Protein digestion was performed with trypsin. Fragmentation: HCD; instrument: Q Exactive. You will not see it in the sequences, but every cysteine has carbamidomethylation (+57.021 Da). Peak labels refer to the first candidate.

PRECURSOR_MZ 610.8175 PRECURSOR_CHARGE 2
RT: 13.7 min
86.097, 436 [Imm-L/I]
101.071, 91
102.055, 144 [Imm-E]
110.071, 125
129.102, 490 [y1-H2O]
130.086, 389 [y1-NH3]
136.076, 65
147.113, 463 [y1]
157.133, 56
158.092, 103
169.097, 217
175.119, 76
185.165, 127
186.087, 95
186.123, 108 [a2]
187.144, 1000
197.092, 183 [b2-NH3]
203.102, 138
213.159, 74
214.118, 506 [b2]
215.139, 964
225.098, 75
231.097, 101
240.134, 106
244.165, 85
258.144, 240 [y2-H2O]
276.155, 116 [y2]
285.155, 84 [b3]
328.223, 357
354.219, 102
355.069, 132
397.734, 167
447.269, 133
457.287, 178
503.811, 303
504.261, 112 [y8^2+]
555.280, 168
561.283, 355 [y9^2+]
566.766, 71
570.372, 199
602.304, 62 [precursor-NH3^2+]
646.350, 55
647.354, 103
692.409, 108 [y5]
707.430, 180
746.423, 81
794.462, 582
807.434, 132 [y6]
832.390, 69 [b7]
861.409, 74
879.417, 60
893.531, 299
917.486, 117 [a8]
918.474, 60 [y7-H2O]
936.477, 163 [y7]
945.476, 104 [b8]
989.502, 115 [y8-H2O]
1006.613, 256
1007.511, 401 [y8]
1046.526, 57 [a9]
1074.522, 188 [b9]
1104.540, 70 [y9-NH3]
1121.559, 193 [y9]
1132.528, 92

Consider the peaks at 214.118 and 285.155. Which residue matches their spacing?
The step is 71.037; alanine (A) has residue mass 71.037 and matches it.

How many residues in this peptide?
The peptide has 10 residues.

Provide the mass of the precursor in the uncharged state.
Take the m/z, subtract 1.00728, multiply what remains by 2, and you get 1219.620 Da.

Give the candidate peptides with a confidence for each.
- VNAEDRFLEK (confidence 99%)
Apparently also in the isolation window: TILVSHLGRPK (2+), giving b2 215.14, y2 244.17, b3 328.22, y4 457.29, y5 570.37, y6 707.43, y7 794.46, y8 893.53, y9 1006.61